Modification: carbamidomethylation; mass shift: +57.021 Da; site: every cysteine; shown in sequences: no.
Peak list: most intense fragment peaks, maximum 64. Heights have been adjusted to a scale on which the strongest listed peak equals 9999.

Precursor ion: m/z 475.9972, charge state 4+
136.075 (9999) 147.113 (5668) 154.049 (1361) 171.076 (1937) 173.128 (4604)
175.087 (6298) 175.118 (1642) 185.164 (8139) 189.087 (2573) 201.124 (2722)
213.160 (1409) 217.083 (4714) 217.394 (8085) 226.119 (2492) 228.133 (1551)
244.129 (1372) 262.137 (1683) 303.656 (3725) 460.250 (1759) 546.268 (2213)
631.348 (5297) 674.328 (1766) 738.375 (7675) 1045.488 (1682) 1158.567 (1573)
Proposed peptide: LSEVDKALEEIQHFDK
Assignment confidence: very likely
Other possibilities: -
PTMs: none | Elemental formula: C84H133N21O29 | Theoretical neutral mass: 1899.9578 Da | Precursor error: +1.0 ppm | Cleavages seen: 7 of 15 | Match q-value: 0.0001 | Protein: Pyridoxal phosphate homeostasis protein (IGS65_005175, A0AAX1K0M3) | Protein positions: 135-150 | Species: Streptococcus mutans | Neutral mass: 1899.960 Da | Order not fixed by the main ion series: L1-S2, E3-A7, E9-I11, H13-F14
Assigned peaks:
147.113	y1
262.137	y2
546.268	y4
674.328	y5
1045.488	y8
1158.567	y9
201.124	b2
244.129	y2-H2O
738.375	b13-NH3^2
173.128	a2

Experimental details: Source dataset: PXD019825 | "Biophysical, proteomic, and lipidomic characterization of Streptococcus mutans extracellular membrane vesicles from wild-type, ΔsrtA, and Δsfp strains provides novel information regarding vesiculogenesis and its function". Sample origin: Streptococcus mutans serotype C. Sample conditions: material: cytoplasmic membrane; medium: Terleckyj defined medium; genotype: wild type. Digested with trypsin. Acquired on Q Exactive HF.